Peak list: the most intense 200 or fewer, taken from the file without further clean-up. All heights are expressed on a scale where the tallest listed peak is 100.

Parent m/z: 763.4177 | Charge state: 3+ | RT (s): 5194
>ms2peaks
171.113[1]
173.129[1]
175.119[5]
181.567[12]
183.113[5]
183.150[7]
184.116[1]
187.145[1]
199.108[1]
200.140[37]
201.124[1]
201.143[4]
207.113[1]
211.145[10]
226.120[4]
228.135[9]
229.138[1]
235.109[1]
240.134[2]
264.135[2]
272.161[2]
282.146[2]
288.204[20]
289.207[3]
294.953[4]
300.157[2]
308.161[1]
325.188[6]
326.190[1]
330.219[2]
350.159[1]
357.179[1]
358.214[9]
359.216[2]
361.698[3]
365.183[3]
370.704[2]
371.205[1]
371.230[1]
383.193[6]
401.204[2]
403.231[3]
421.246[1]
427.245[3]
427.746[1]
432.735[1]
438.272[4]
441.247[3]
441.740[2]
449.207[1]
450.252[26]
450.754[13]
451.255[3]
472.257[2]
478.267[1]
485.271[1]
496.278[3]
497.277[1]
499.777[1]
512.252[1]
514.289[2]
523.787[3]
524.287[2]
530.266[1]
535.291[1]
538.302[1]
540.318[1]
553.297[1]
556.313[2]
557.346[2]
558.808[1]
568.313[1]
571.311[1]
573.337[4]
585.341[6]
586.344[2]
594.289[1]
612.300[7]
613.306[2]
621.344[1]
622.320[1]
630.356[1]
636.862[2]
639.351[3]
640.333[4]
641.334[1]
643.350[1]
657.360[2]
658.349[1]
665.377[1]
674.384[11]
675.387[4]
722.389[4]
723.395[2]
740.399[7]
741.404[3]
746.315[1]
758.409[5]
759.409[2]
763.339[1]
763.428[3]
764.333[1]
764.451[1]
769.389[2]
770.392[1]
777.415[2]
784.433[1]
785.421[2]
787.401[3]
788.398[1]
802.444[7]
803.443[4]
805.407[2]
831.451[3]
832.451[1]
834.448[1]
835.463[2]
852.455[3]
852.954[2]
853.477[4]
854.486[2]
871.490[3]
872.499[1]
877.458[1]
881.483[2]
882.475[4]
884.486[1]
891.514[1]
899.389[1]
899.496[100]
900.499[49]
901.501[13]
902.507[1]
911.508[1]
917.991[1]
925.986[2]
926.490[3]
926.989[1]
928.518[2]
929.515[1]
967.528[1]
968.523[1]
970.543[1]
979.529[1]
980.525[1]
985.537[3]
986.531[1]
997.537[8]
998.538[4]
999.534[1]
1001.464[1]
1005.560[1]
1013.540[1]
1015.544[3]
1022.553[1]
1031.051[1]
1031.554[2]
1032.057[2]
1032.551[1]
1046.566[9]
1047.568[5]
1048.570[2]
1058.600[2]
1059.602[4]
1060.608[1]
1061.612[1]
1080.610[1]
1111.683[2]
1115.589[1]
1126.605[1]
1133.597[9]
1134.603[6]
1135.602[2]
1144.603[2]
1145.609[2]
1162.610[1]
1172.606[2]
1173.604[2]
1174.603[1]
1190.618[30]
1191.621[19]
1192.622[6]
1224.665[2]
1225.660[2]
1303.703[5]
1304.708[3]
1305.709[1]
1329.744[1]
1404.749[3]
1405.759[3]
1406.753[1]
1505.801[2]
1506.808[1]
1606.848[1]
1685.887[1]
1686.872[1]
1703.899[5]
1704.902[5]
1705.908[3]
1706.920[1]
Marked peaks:
internal IG 171.113
y1 175.119
internal LP-CO 183.150
internal PT 199.108
a2 200.140
a2 M+1 201.143
internal SF-CO 207.113
internal LP 211.145
internal PQ 226.120
b2 228.135
b2 M+1 229.138
internal SF 235.109
internal TK[Acetyl] 272.161
internal PTT-H2O 282.146
y2 288.204
y2 M+1 289.207
internal PTT 300.157
b3-NH3 308.161
b3 325.188
b3 M+1 326.190
internal PLF 358.214
internal PLF M+1 359.216
internal PTTT 401.204
y3 403.231
b4-NH3 421.246
b4 438.272
y7-H2O^2 441.247
y7-NH3^2 441.740
y7^2 450.252
y7^2 M+1 450.754
y7^2 M+2 451.255
internal PTTTI 514.289
y8^2 523.787
y8^2 M+1 524.287
y4-NH3 556.313
a5 557.346
b5-NH3 568.313
internal PTTTIG 571.311
y4 573.337
b5 585.341
b5 M+1 586.344
internal PQTK[Acetyl]D 612.300
internal PQTK[Acetyl]D M+1 613.306
y11-H2O^2 643.350
y5-NH3 657.360
y5 674.384
y5 M+1 675.387
y6-H2O 784.433
y6-NH3 785.421
y6 802.444
y6 M+1 803.443
y15^2 852.455
y15^2 M+1 852.954
y7-H2O 881.483
y7-NH3 882.475
b8 884.486
y7 899.496
y7 M+1 900.499
y7 M+2 901.501
y7 M+3 902.507
y16^2 925.986
y16^2 M+1 926.490
y16^2 M+2 926.989
b9-H2O 967.528
b9-H2O M+1 968.523
b9 985.537
y18-NH3^2 1022.553
y18^2 1031.051
y18^2 M+1 1031.554
y18^2 M+2 1032.057
y18^2 M+3 1032.551
y8 1046.566
y8 M+1 1047.568
y8 M+2 1048.570
b10-H2O 1080.610
y9-H2O 1115.589
y9 1133.597
y9 M+1 1134.603
y9 M+2 1135.602
y10-H2O 1172.606
y10-H2O M+1 1173.604
y10-H2O M+2 1174.603
y10 1190.618
y10 M+1 1191.621
y10 M+2 1192.622
b12-H2O 1224.665
b12-H2O M+1 1225.660
y11 1303.703
y11 M+1 1304.708
y11 M+2 1305.709
y12 1404.749
y12 M+1 1405.759
y12 M+2 1406.753
y13 1505.801
y13 M+1 1506.808
y14 1606.848
y15-H2O 1685.887
y15 1703.899
y15 M+1 1704.902
y15 M+2 1705.908
y15 M+3 1706.920
Call: NLPLFPTTTIGSFPQTK[Acetyl]DIR 99%
Mods: acetylation on K17
Formula: C105H166N26O31
Calculated mass: 2287.2212 Da
Intensity explained: 75%
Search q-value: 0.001
Taxon: Saccharomyces cerevisiae
Observed mass: 2287.231 Da
Peptide ends: one end was not made by the enzyme

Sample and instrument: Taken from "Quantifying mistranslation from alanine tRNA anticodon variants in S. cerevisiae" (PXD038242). Sample from Saccharomyces cerevisiae. Conditions of this sample: material: cells; medium: medium lacking leucine and uracil. The digesting enzyme was trypsin. Data were collected with HCD fragmentation on Orbitrap Eclipse.